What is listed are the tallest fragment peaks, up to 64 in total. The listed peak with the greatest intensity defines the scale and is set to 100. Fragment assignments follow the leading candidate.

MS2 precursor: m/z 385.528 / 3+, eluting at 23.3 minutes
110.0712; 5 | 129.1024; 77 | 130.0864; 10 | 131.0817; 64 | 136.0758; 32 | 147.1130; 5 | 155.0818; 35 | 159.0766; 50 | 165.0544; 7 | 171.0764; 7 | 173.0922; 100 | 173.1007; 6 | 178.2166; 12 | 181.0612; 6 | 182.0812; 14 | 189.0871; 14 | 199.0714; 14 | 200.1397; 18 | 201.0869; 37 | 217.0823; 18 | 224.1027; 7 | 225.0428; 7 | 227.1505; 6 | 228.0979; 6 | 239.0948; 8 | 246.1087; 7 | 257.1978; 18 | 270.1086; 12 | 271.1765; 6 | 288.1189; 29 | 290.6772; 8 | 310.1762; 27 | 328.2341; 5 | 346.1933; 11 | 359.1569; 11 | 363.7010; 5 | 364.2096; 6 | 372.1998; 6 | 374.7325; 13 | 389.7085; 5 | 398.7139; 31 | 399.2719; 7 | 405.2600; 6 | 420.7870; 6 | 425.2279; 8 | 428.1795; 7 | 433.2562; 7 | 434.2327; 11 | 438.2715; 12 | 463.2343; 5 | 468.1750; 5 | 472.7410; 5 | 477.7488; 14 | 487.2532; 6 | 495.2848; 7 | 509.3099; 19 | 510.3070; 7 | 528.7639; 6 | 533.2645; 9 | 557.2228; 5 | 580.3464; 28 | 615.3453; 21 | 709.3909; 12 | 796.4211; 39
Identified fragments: y_1 at 182.08; y_2 at 310.18; y_3 at 438.27; y_4 at 509.31; y_5 at 580.35; y_5 2+ at 290.68; y_6 at 709.39; y_7 at 796.42; y_7 2+ at 398.71; y_8 2+ at 434.23; y_9 2+ at 477.75; b_2 at 201.09; b_3 at 288.12; b_4 at 359.16; b_10 2+ at 487.25; y_6-H2O 2+ at 346.19; y_7-H2O 2+ at 389.71; y_8-H2O 2+ at 425.23; y_10-H2O 2+ at 533.26; b_3-H2O at 270.11; b_5-H2O at 428.18; b_6-H2O at 557.22; a_2 at 173.09; int(SA-CO) at 131.08; int(SA) at 159.08; int(ES-CO) at 189.09; int(ES-H2O) at 199.07; int(AK) at 200.14; int(ES) at 217.08; int(SAS-H2O) at 228.10; int(SAS) at 246.11; int(KK) at 257.20; int(AAK) at 271.18; int(AKK) at 328.23; int(AAKK) at 399.27; immonium Y at 136.08
Leading candidate: AESASEAAKKY 0.99
PTMs: none
Elemental formula: C49H79N13O19
Bond coverage: 9 of 10
From protein: B-cell receptor-associated protein 31 (BCAP31, P51572)
Location: 140-150
Taxon: Homo sapiens
Measured neutral mass: 1153.562 Da

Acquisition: Organism: Homo sapiens. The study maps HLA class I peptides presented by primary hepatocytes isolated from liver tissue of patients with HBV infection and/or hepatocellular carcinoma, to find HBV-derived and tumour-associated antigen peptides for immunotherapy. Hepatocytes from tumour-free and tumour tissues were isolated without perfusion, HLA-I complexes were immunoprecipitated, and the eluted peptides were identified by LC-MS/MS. Experimental condition: extract: HLA-I bound peptides (immunoprecipitation). The workflow contained no protease digestion step. Measured on Orbitrap Fusion Lumos (HCD).